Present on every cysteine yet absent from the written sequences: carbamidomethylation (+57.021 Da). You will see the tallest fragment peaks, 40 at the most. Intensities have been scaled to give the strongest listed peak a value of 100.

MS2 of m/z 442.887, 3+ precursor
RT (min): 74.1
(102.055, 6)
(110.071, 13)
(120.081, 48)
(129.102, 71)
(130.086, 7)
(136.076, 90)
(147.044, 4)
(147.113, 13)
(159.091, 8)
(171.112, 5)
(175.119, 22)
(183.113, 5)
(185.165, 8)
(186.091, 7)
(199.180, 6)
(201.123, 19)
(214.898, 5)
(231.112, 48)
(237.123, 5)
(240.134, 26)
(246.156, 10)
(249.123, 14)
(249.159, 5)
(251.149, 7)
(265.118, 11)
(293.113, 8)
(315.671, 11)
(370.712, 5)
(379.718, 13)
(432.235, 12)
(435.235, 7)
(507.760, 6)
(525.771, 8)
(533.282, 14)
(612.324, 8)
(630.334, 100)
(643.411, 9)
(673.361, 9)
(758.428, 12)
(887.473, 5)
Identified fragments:
  102.055 a1+
  120.081 imm. F
  136.076 imm. Y
  159.091 imm. W
  175.119 y1+
  246.156 y2+
  249.123 a2+
  265.118 int(YE-CO)
  293.113 int(YE)
  315.671 y5++
  370.712 y6-H2O++
  379.718 y6++
  432.235 y3+
  435.235 y7-H2O++
  525.771 y8++
  533.282 y4+
  612.324 y5-H2O+
  630.334 y5+
  758.428 y6+
  887.473 y7+
Ranked matches:
- EFYEKPTWAR, 99%
Modifications: none; Chemical formula: C63H87N15O17; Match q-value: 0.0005; Neutral mass: 1325.639 Da; Order not fixed by the main ion series: E1-F2

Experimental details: Sample details: organism: microbial mat metagenome (Epsilon- and Gammaproteobacteria); material: filamentous microbial biofilm; setting: shallow-water marine gas vent, about 3 m depth; extract: total protein, Laemmli buffer and urea, in-gel trypsin digest; method: label-free nanoLC-MS/MS, C18, Q Exactive HF, data-dependent acquisition. The peptides result from digestion with trypsin.